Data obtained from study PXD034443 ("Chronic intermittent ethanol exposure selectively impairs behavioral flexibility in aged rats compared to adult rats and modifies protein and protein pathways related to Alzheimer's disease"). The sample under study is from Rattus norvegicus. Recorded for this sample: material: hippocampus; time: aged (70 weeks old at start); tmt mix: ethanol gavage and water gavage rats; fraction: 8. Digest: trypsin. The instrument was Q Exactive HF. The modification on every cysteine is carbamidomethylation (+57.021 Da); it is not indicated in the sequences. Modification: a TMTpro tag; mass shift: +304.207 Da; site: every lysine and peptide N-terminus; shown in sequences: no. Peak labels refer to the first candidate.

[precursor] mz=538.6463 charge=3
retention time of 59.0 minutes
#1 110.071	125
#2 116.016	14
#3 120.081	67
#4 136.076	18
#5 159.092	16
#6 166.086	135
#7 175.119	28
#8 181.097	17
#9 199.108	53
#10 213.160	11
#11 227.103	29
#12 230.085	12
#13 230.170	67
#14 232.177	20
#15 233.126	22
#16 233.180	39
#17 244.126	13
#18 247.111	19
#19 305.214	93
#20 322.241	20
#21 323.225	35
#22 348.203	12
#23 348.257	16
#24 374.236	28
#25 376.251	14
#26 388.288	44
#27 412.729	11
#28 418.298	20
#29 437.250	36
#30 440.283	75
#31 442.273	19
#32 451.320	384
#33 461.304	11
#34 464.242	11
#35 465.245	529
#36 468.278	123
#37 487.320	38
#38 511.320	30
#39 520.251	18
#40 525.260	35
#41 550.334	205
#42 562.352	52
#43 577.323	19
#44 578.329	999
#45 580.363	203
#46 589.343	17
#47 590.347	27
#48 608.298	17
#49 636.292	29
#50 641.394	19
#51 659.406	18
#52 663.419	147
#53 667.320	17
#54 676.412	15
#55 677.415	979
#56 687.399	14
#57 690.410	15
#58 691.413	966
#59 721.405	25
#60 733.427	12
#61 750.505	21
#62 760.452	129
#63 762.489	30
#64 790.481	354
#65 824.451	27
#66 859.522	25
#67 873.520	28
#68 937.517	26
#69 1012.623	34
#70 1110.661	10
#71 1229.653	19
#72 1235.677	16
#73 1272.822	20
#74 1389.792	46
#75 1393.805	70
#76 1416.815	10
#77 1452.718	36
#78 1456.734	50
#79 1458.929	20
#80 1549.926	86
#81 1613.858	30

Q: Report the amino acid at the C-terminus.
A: Residue: lysine (K).

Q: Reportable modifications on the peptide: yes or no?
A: Yes, oxidation on M5.

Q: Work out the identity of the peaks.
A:
m/z 199.108: int(PE-CO)
m/z 213.160: int(IV)
m/z 227.103: int(PE)
m/z 247.111: int(VM[Oxidation])
m/z 305.214: tag ion
m/z 412.729: y4 2+
m/z 437.250: a1
m/z 451.320: y1
m/z 465.245: b1
m/z 550.334: a2
m/z 562.352: y2-H2O
m/z 578.329: b2
m/z 580.363: y2
m/z 659.406: y3-H2O
m/z 663.419: a3
m/z 677.415: y3
m/z 691.413: b3
m/z 760.452: y4-CH4SO
m/z 762.489: a4
m/z 790.481: b4
m/z 824.451: y4
m/z 859.522: y5-CH4SO
m/z 873.520: b5-CH4SO
m/z 937.517: b5

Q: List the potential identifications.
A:
1. CIIVM[Oxidation]PEK | 0.99

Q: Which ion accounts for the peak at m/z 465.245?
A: The m/z 465.245 peak is b1, meaning the first residue (C), charge 1+.

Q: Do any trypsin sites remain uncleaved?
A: No missed sites.

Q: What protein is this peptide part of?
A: Cystathionine beta-synthase (Cbs, P32232), residues 162 to 169.

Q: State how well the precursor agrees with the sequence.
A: By calculation the m/z is 538.6465, which means an error of -0.4 ppm.